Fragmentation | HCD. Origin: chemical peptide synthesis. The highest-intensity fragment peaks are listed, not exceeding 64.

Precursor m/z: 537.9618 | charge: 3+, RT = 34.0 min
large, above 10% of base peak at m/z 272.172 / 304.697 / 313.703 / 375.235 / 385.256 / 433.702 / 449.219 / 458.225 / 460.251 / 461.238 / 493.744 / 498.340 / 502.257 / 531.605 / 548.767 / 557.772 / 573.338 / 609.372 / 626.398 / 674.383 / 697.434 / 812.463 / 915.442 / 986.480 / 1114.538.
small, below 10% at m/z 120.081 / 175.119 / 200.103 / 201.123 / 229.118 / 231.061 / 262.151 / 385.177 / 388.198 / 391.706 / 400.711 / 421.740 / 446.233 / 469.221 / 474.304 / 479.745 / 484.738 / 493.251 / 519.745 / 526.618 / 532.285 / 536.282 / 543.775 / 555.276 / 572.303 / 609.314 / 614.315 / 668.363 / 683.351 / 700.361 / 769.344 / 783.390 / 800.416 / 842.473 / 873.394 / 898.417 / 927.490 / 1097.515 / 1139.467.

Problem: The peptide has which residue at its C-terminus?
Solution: R, arginine.

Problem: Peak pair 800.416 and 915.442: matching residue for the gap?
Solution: That is a gap of 115.026, so it matches aspartate (D) (residue mass 115.027).

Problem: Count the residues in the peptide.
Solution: Length: 14 residues.

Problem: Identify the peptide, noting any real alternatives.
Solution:
1. QKTVDIDDAQILPR | confident, 99%

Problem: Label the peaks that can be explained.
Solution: 120.081 [b2-H2O++], 175.119 [y1], 200.103 [int(AQ)], 201.123 [int(TV)], 229.118 [int(DI)], 231.061 [int(DD)], 272.172 [y2], 313.703 [y5++], 385.256 [y3], 391.706 [b7-H2O++], 400.711 [b7++], 449.219 [b8-H2O++], 458.225 [b8++], 484.738 [b9-H2O++], 493.744 [b9++], 498.340 [y4], 532.285 [p-NH3+++], 548.767 [b10-H2O++], 555.276 [b5-NH3], 557.772 [b10++], 572.303 [b5], 609.372 [y5-NH3], 614.315 [b11++], 626.398 [y5], 668.363 [b6-NH3], 697.434 [y6], 783.390 [b7-NH3], 800.416 [b7], 812.463 [y7], 898.417 [b8-NH3], 915.442 [b8], 927.490 [y8], 986.480 [b9], 1097.515 [b10-NH3], 1114.538 [b10]
Further peaks fit a co-eluting peptide: NPHFIC(+57.02)PATIGEVR/3 at m/z 537.61, with 460.251 [y4], 573.338 [y5], 609.314 [b5], 674.383 [y6], 769.344 [b6], 842.473 [y8]